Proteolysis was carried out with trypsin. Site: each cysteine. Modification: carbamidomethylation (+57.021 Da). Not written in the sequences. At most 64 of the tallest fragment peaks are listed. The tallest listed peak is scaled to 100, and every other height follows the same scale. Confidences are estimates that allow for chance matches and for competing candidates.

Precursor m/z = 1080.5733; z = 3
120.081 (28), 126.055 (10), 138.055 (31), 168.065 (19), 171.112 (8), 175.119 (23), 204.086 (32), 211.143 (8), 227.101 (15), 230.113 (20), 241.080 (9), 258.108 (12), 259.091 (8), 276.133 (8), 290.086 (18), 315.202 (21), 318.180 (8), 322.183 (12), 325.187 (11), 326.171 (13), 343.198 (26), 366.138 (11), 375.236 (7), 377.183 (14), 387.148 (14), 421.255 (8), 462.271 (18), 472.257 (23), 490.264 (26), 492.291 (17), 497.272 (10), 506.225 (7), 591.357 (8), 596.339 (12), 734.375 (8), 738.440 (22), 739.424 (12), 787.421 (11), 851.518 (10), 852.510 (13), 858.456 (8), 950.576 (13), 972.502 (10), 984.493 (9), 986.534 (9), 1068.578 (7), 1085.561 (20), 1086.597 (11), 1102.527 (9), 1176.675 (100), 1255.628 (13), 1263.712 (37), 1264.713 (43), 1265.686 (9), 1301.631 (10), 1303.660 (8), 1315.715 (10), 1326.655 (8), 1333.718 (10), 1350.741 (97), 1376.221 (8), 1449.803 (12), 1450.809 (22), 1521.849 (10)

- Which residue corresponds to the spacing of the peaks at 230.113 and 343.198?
  The difference is 113.085, which corresponds to leucine or isoleucine (L/I), residue mass 113.084.

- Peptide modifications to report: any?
  No reportable modification.

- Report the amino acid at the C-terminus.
  R, that is, arginine.

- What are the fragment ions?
    175.119 y1
  322.183 y2
  421.255 y3
  492.291 y4
  591.357 y5
  738.440 y6
  851.518 y7
  950.576 y8
  1176.675 y10
  1263.712 y11
  1350.741 y12
  1449.803 y13
  230.113 b3
  343.198 b4
  490.264 b5
  787.421 b8
  858.456 b9
  986.534 b10
  1333.718 b13
  325.187 b4-H2O
  472.257 b5-H2O
  1068.578 b11-NH3
  1315.715 b13-H2O
  315.202 a4
  462.271 a5
  171.112 internal-GL
  227.101 internal-PE
  241.080 internal-EE-H2O
  258.108 internal-QE
  259.091 internal-EE
  276.133 internal-FQ
  318.180 internal-GLF
  326.171 internal-PEV
  377.183 internal-TFQ
  387.148 internal-QEE
  497.272 internal-PSLAQ
  506.225 internal-TFQE
  596.339 internal-PSLAQV
  120.081 immonium F
  1264.713 y11 isotope

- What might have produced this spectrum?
  1. TAGLFPSLAQVTFQEEAVSSPEVIFVAVFR	99%